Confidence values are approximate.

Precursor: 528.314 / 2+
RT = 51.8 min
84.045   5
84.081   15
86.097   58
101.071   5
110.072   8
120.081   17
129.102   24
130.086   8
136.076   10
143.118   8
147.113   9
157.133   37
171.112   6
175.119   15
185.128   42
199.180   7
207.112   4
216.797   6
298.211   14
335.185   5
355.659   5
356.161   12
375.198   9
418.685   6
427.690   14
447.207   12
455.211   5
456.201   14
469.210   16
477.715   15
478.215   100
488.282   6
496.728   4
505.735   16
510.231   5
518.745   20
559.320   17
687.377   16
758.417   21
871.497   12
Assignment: ALLAQAIAER
Match probability: 0.99
Mods: none
Elemental formula: C46H82N14O14
Calculated monoisotopic mass: 1054.6135 Da
Matched intensity: 42%
Source protein: RAB6-interacting golgin (Gorab, Q8BRM2)
Residues: 165-174
Taxon: Mus musculus
Measured neutral mass: 1054.613 Da
Stretches of unproven order: A1-L2, A8-E9
Explained peaks: 84.05 (imm(E-H2O)); 86.10 (imm(L/I)); 101.07 (imm(Q)); 157.13 (a2+); 175.12 (y1+); 185.13 (b2+); 298.21 (b3+); 335.19 (y6-H2O++); 375.20 (y3+); 488.28 (y4+); 559.32 (y5+); 687.38 (y6+); 758.42 (y7+); 871.50 (y8+)

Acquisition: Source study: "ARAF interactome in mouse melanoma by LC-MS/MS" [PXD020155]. Sampled organism(s): Mus musculus. Experimental condition: strain: NRAS-mutated mouse melanoma cells; material: cultured melanoma cells; medium: HAM F-12 with 10% fetal bovine serum; extract: anti-ARAF immunoprecipitation, on-bead tryptic digest. Proteins were cut into peptides with trypsin. These are HCD spectra acquired on Q Exactive HF-X.